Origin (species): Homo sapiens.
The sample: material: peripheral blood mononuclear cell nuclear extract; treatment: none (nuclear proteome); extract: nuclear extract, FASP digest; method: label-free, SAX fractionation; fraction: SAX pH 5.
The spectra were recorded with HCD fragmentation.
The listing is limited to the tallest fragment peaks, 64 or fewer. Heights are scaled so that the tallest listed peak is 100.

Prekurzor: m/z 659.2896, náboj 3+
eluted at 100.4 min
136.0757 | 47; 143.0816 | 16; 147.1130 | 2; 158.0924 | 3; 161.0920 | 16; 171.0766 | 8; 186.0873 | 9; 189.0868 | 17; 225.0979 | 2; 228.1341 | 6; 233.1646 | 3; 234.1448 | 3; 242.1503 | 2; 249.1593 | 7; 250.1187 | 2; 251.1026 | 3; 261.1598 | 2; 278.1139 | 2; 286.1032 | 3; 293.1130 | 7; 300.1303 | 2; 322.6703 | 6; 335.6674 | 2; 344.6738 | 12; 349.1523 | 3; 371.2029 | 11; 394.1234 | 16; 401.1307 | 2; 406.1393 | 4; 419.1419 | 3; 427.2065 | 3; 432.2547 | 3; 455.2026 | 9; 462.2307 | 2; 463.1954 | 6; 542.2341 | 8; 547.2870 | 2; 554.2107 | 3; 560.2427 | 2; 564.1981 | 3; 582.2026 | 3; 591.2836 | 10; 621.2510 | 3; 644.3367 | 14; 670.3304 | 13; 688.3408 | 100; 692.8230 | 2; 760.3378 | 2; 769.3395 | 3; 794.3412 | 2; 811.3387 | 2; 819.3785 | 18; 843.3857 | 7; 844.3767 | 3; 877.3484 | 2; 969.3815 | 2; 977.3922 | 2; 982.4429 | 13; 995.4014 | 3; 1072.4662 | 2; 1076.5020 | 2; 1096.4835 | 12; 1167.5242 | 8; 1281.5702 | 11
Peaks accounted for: 136.0757 -> imm Y; 147.1130 -> y(1); 158.0924 -> internal-NA-CO; 161.0920 -> a(2); 171.0766 -> b(2)-H2O; 186.0873 -> internal-NA; 189.0868 -> b(2); 225.0979 -> internal-HS; 228.1341 -> internal-IN; 234.1448 -> y(2); 250.1187 -> internal-NY-CO; 278.1139 -> internal-NY; 286.1032 -> b(3)-H2O; 300.1303 -> internal-NAN; 335.6674 -> y(6)-H2O++; 344.6738 -> y(6)++; 349.1523 -> internal-ANY; 371.2029 -> y(3); 394.1234 -> internal-DDY; 401.1307 -> b(4)-H2O; 419.1419 -> b(4); 455.2026 -> internal-PGYH; 462.2307 -> internal-YINA; 463.1954 -> internal-NANY; 542.2341 -> internal-PGYHS; 554.2107 -> a(5); 564.1981 -> b(5)-H2O; 582.2026 -> b(5); 591.2836 -> y(5); 670.3304 -> y(6)-H2O; 688.3408 -> y(6); 819.3785 -> y(7); 977.3922 -> b(9)-NH3; 982.4429 -> y(8); 1096.4835 -> y(9); 1167.5242 -> y(10); 1281.5702 -> y(11)
Assignment: STDDYINANYMPGYHSK [0.99]
Mass error: +2.6 ppm; Share of listed intensity explained: 78%; Bonds covered: 13 of 16; Precursor neutral mass: 1974.847 Da; Order taken from the database: S1-T2, G13-Y14